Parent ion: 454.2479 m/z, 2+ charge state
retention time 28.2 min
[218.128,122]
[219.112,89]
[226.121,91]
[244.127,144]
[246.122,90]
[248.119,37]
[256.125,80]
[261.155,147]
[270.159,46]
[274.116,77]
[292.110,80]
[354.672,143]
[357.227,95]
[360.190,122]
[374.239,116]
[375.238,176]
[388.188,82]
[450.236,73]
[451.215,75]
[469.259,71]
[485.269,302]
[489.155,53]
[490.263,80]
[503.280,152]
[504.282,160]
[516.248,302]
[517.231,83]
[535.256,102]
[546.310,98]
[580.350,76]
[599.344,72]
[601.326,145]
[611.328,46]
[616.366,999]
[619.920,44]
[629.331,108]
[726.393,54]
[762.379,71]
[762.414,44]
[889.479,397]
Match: QYLEINK
Confidence: confident
Runners-up: none in contention
Formula: C41H66N10O13 | Precursor error: +0.2 ppm | Bonds covered: 4 of 6 | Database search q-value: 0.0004 | Taxon: Flavobacterium johnsoniae | Observed mass: 906.481 Da | Stretches of unproven order: Q1-Y2, N6-K7
Peaks accounted for: y2-NH3+ at 244.127, y2+ at 261.155, b2-H2O+ at 274.116, y3+ at 374.239, b3-NH3+ at 388.188, y4-H2O+ at 485.269, y4+ at 503.280, b4-H2O+ at 516.248, b4-NH3+ at 517.231, y5-NH3+ at 599.344, y5+ at 616.366, b5-H2O+ at 629.331, y6-NH3+ at 762.414

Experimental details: Organism of origin: Flavobacterium johnsoniae. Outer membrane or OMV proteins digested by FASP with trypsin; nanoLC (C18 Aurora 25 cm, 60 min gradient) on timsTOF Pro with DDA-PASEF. Experimental condition: medium: CYE medium. Proteins were proteolysed with trypsin. The instrument used was timsTOF Pro.